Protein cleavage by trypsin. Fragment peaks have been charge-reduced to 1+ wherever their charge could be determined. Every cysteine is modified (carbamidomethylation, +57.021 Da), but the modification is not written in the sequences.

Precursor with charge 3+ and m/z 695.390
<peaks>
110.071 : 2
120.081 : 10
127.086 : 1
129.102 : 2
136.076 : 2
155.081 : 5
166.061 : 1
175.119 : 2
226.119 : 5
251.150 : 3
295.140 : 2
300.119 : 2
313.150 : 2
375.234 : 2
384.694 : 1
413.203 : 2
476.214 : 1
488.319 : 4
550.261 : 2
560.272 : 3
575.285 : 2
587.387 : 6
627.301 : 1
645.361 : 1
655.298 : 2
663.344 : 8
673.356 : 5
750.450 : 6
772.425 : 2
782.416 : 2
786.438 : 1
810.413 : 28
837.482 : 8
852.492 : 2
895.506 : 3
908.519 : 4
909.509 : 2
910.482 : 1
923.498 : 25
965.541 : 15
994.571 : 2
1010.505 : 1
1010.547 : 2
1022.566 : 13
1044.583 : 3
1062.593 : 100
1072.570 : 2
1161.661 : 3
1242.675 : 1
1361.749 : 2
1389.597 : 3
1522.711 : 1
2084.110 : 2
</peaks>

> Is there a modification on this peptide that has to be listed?
None.

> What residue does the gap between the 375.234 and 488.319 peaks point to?
The gap comes to 113.085. The residue that fits is leucine or isoleucine (L/I), residue mass 113.084.

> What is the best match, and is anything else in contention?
{"IHPSDIFLVPGASYVLTVR": 0.99}

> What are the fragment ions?
imm(H) = 110.071 | imm(F) = 120.081 | internal-PG-28 = 127.086 | imm(Y) = 136.076 | internal-PG = 155.081 | y1 = 175.119 | internal-PGA = 226.119 | b2 = 251.150 | internal-PSD = 300.119 | internal-PGAS = 313.150 | y3 = 375.234 | internal-PSDI = 413.203 | internal-PGASY = 476.214 | y4 = 488.319 | b5 = 550.261 | internal-PSDIF = 560.272 | internal-PGASYV = 575.285 | y5 = 587.387 | b6 = 663.344 | internal-PSDIFL = 673.356 | y6 = 750.450 | a7 = 782.416 | b7 = 810.413 | y7 = 837.482 | a8 = 895.506 | y8 = 908.519 | b8 = 923.498 | y9 = 965.541 | a9 = 994.571 | b9 = 1022.566 | y10-18 = 1044.583 | y10 = 1062.593 | y11 = 1161.661

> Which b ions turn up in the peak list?
b2, b5, b6, b7, b8 and b9.

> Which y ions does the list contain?
y1, y3, y4, y5, y6, y7, y8, y9, y10 and y11.

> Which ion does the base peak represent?
The ion observed at m/z 1062.593 is y10. It represents the last 10 residues (PGASYVLTVR), charge 1+.